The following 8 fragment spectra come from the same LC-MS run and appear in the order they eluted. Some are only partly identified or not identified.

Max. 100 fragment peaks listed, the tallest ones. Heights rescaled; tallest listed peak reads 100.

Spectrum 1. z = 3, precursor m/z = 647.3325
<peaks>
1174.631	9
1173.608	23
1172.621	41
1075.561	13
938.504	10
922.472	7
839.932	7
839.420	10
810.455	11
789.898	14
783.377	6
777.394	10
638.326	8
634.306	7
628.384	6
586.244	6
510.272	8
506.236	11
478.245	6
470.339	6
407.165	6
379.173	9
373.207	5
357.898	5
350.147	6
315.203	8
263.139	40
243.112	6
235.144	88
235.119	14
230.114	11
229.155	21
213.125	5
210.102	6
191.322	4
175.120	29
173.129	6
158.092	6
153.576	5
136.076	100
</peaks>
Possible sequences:
1) VYVGPDHPHQAQRPEPI [90%]
Fragment matches: 229.155 y2+, 810.455 y7+, 938.504 y8+, 1075.561 y9+, 1172.621 y10+, 789.898 y14++, 839.420 y15++, 263.139 b2+, 783.377 b14-NH3++, 235.144 a2+, 235.119 internal HP, 350.147 internal PDH, 407.165 internal GPDH, 136.076 immonium Y

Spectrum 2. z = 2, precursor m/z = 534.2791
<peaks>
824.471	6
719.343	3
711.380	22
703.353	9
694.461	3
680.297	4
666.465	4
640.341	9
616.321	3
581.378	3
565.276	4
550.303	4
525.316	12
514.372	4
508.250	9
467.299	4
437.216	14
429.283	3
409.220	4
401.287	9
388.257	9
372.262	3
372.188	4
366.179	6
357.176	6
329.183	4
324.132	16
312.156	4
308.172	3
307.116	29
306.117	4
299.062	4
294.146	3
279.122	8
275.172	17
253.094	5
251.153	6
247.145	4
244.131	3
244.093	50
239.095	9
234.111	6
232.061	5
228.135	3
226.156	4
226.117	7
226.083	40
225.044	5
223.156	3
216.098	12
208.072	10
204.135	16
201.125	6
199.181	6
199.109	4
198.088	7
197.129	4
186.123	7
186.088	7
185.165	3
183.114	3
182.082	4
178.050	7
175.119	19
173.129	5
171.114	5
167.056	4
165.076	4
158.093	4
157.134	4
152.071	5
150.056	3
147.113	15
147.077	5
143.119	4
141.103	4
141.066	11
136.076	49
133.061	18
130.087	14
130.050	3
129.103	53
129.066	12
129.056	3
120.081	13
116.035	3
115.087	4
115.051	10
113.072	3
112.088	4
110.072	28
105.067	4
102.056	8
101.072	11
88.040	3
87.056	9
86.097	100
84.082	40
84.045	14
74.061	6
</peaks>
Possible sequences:
1) [Formyl]-SQIADHLAGK [90%]
Fragment matches: 147.113 y1+, 204.135 y2+, 275.172 y3+, 388.257 y4+, 525.316 y5+, 640.341 y6+, 711.380 y7+, 824.471 y8+, 116.035 b1+, 244.093 b2+, 357.176 b3+, 680.297 b6+, 129.103 y1-H2O+, 130.087 y1-NH3+, 186.123 y2-H2O+, 226.083 b2-H2O+, 88.040 a1+, 216.098 a2+, 329.183 a3+, 324.132 internal ADH, 366.179 internal DHL, 437.216 internal IADH, 84.045 immonium Q-NH3, 84.082 immonium K-NH3, 86.097 immonium L/I, 101.072 immonium Q, 110.072 immonium H

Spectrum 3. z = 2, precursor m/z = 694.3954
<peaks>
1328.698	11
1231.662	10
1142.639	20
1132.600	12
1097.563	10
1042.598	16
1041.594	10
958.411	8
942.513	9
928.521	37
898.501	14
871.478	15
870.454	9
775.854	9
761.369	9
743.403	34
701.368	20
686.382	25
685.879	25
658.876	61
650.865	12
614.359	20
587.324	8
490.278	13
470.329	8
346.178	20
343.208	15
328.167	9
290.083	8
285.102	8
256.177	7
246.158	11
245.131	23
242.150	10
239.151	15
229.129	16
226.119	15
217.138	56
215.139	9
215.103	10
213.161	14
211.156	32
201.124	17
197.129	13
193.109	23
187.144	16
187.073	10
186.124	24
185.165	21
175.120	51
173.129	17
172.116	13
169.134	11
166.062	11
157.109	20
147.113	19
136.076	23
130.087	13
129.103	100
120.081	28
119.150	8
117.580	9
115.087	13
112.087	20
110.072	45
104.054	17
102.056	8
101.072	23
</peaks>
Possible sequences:
1) MITLGKEGTLPAR isolated at M+1 [99%]
Fragment matches: 175.120 y1+, 246.158 y2+, 343.208 y3+, 614.359 y6+, 743.403 y7+, 928.521 y9+, 1041.594 y10+, 1142.639 y11+, 245.131 b2+, 346.178 b3+, 157.109 y1-H2O+, 229.129 y2-NH3+, 328.167 b3-H2O+, 217.138 a2+, 102.056 immonium E, 104.054 immonium M, 112.087 immonium R-NH3, 1042.598 y10+ isotope

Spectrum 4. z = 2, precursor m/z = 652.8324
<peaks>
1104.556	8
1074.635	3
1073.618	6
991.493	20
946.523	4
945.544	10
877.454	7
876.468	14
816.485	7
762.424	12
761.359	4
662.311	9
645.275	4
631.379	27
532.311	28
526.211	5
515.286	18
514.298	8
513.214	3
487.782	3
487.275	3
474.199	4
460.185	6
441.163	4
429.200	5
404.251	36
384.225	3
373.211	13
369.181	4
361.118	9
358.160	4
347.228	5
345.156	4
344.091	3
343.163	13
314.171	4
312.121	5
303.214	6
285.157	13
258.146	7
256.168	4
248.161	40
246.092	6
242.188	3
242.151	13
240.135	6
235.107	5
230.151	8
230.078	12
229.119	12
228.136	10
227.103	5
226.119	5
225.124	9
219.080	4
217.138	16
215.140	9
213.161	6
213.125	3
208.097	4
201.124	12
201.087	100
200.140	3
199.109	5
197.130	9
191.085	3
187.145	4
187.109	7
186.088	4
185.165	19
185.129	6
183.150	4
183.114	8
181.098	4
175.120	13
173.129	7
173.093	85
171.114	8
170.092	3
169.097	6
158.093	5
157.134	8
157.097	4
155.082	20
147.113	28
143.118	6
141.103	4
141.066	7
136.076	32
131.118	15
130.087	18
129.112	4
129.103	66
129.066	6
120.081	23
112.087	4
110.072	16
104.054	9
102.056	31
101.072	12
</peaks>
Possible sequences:
1) AELN[Deamidated]NMVQGVTK [95%]
Fragment matches: 147.113 y1+, 248.161 y2+, 347.228 y3+, 404.251 y4+, 532.311 y5+, 631.379 y6+, 762.424 y7+, 876.468 y8+, 991.493 y9+, 201.087 b2+, 314.171 b3+, 429.200 b4+, 129.103 y1-H2O+, 130.087 y1-NH3+, 230.151 y2-H2O+, 514.298 y5-H2O+, 515.286 y5-NH3+, 526.211 b5-NH3+, 173.093 a2+, 157.097 internal GV, 158.093 internal QG-CO, 173.129 internal VT-CO, 183.114 internal VT-H2O, 186.088 internal QG, 200.140 internal VQ-CO, 201.124 internal VT, 228.136 internal VQ, 229.119 internal LN[Deamidated], 230.078 internal N[Deamidated]N, 240.135 internal GVT-H2O, 246.092 internal NM, 258.146 internal GVT, 285.157 internal VQG, 343.163 internal LN[Deamidated]N, 358.160 internal ELN[Deamidated], 361.118 internal N[Deamidated]NM, 384.225 internal VQGV, 460.185 internal N[Deamidated]NMV, 474.199 internal LN[Deamidated]NM, 101.072 immonium Q, 102.056 immonium E, 104.054 immonium M

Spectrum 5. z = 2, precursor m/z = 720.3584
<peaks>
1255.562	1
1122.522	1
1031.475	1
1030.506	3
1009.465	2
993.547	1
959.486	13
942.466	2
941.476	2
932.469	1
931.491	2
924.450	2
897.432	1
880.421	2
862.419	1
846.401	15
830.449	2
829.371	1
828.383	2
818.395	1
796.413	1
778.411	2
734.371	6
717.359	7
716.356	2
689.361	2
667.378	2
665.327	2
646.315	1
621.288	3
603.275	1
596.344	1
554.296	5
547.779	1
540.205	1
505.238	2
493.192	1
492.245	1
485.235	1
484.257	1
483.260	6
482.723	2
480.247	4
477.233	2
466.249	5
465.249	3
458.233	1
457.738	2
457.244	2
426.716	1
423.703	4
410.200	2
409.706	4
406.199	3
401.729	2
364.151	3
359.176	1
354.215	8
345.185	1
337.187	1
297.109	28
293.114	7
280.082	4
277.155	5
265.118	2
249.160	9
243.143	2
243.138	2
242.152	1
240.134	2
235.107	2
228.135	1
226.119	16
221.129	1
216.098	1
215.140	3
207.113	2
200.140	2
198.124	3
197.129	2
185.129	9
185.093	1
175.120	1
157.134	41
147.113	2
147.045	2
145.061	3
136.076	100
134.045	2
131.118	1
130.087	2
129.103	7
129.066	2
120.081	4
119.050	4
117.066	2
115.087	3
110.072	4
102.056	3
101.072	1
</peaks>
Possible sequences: unknown

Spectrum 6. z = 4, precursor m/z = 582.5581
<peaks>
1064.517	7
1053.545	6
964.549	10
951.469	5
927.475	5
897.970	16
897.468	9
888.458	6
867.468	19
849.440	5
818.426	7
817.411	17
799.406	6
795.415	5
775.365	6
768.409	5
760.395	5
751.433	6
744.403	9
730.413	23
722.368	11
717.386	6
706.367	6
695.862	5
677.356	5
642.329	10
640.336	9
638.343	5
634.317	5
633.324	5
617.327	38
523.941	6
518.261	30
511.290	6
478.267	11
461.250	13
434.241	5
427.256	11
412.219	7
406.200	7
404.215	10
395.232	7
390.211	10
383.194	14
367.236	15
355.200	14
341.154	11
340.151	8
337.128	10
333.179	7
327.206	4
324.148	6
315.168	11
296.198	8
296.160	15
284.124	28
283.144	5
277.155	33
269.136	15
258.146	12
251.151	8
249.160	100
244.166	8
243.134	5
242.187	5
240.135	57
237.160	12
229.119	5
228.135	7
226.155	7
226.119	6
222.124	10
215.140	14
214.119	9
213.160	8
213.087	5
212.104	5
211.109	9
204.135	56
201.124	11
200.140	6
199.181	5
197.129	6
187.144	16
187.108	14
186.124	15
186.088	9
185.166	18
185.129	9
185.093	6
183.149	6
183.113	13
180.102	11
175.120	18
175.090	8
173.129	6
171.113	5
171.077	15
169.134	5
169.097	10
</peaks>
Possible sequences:
1) YLEKPADVKETWHLVNAEGK [99%]
Fragment matches: 204.135 y2+, 333.179 y3+, 404.215 y4+, 518.261 y5+, 617.327 y6+, 730.413 y7+, 867.468 y8+, 434.241 y8++, 1053.545 y9+, 642.329 y11++, 706.367 y12++, 897.468 y16++, 277.155 b2+, 406.200 b3+, 817.411 b7+, 799.406 b13++, 186.124 y2-H2O+, 187.108 y2-NH3+, 315.168 y3-H2O+, 633.324 y11-H2O++, 888.458 y16-H2O++, 722.368 b12-NH3++, 249.160 a2+, 284.124 internal PAD, 327.206 internal LVN, 355.200 internal EKP, 383.194 internal PADV, 412.219 internal KPAD, 511.290 internal PADVK, 640.336 internal PADVKE, 897.970 y16++ isotope

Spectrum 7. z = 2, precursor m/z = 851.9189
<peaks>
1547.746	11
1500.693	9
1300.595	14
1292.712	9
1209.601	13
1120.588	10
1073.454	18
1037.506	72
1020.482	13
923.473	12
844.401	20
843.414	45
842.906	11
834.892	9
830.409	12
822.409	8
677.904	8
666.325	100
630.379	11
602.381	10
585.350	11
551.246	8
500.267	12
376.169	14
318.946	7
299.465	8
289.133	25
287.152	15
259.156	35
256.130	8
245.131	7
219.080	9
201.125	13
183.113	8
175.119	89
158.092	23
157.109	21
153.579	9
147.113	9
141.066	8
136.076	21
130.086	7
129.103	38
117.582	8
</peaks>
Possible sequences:
1) RFVNIYEDTATSMR [90%]
Fragment matches: 175.119 y1+, 666.325 y6+, 1073.454 y9+, 1300.595 y11+, 630.379 b5+, 1037.506 b8+, 1209.601 b10+, 157.109 y1-H2O+, 158.092 y1-NH3+, 289.133 y2-NH3+, 376.169 y3-NH3+, 287.152 b2-NH3+, 500.267 b4-NH3+, 1020.482 b8-NH3+, 602.381 a5+, 842.906 p-H2O++, 843.414 p-NH3++, 219.080 internal SM, 136.076 immonium Y

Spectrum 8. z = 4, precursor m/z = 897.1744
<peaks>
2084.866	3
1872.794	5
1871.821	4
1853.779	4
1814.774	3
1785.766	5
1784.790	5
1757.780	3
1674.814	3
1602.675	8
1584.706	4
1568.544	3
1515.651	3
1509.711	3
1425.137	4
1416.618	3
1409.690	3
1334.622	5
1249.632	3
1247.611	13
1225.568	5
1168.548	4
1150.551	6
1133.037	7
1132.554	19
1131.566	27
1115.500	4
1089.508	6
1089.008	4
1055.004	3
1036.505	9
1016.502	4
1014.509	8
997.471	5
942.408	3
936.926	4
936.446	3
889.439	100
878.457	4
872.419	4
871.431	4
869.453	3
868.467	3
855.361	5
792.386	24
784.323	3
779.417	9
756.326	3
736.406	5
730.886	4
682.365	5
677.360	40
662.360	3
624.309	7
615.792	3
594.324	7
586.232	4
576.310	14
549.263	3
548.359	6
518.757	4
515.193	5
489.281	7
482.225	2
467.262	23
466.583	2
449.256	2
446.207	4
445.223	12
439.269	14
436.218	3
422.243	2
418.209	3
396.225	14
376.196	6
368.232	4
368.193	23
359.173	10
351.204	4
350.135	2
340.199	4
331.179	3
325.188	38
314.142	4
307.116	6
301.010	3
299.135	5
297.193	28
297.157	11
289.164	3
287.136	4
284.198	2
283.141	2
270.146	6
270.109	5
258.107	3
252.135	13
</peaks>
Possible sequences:
1) AAPGAVPTAPDGMN[Deamidated]ASGSEGREAGVSPNFPDTSLSNR [35%]
2) AAPGAVPTAPDGMNASGSEGR[Deamidated]EAGVSPNFPDTSLSNR [25%]
3) AAPGAVPTAPDGMNASGSEGREAGVSPNFPDTSLSNR isolated at M+1 [10%]
Fragment matches for the first candidate: 289.164 y2+, 376.196 y3+, 489.281 y4+, 576.310 y5+, 677.360 y6+, 792.386 y7+, 889.439 y8+, 445.223 y8++, 1036.505 y9+, 518.757 y9++, 1150.551 y10+, 1247.611 y11+, 624.309 y11++, 1334.622 y12+, 1089.008 y21++, 1225.568 y24++, 297.157 b4+, 368.193 b5+, 467.262 b6+, 736.406 b9+, 359.173 y3-NH3+, 871.431 y8-H2O+, 872.419 y8-NH3+, 436.218 y8-H2O++, 1132.554 y10-H2O+, 615.792 y11-NH3++, 1416.618 y28-H2O++, 449.256 b6-H2O+, 340.199 a5+, 439.269 a6+, 252.135 internal PTA-H2O, 258.107 internal EAG, 270.109 internal PDG, 270.146 internal PTA, 299.135 internal SPN, 325.188 internal PGAV, 422.243 internal PGAVP, 446.207 internal SPNF, 482.225 internal PTAPD, 1089.508 y21++ isotope

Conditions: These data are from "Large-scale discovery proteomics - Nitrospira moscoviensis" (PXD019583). The origin of the sample is Nitrospira moscoviensis. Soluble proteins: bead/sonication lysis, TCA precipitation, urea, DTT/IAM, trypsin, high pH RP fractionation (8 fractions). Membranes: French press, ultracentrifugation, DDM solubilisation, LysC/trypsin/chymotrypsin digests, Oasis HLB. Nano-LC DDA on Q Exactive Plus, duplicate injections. Recorded for this sample: strain: M-1; genome: NZ_CP011801.1; material: cells; medium: NOB mineral salts medium with nitrite; setting: membrane bioreactor, steady state; extract: membrane protein fraction (DDM solubilised). Proteins were subjected to digestion with trypsin.